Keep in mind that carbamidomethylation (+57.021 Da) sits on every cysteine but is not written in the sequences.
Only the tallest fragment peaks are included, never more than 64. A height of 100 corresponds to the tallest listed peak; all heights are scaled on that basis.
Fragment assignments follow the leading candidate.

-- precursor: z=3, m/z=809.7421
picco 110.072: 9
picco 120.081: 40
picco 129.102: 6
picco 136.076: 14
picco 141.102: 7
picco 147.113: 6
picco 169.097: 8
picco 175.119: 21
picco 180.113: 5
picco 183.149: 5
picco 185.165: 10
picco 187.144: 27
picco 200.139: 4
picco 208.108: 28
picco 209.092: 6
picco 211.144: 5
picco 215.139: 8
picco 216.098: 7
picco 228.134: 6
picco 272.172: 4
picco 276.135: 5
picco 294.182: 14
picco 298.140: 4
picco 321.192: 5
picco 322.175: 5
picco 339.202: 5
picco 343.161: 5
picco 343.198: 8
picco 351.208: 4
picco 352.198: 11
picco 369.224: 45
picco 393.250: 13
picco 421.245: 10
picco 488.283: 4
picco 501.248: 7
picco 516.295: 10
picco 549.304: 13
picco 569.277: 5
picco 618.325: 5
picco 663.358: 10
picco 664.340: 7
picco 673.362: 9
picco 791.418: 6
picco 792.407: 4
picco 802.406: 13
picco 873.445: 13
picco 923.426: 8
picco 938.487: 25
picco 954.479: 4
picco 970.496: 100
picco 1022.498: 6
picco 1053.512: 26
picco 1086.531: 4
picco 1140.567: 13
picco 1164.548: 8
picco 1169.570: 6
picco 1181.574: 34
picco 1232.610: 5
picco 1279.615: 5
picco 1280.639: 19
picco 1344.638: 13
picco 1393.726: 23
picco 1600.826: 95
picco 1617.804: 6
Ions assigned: 175.119 y1 +R, 488.283 y4 +AIE, 673.362 y6 +NA, 802.406 y7 +E, 873.445 y8 +A, 970.496 y9 +P, 501.248 b4, 954.479 b8, 1344.638 b12, 276.135 internal AFG, 298.140 internal PAE, 339.202 internal GLPA, 110.072 imm H, 120.081 imm F, 136.076 imm Y
Sequences that fit:
1. YSIHPIGWDAFGLPAENAAIER (prob. 90%)
Mods: none
Molecular formula: C112H163N29O32
Theoretical neutral mass: 2426.2019 Da
Mass error: +1.1 ppm
Bond coverage: 9 of 21
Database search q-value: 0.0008
Order not fixed by the main ion series: Y1-H4, P5-W8, D9-G12, N17-A18, A19-E21

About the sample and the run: The study covers Spodoptera frugiperda and Trichoplusia ni. Recorded for this sample: strain: Sf21; material: cells; extract: tryptic peptides, high pH reversed-phase prefractionated; method: MaxQuant Andromeda peak list, HCD FTMS. Proteins were cut into peptides with trypsin. The peak lists were processed by MaxQuant, which moves fragments of known charge to their 1+ m/z.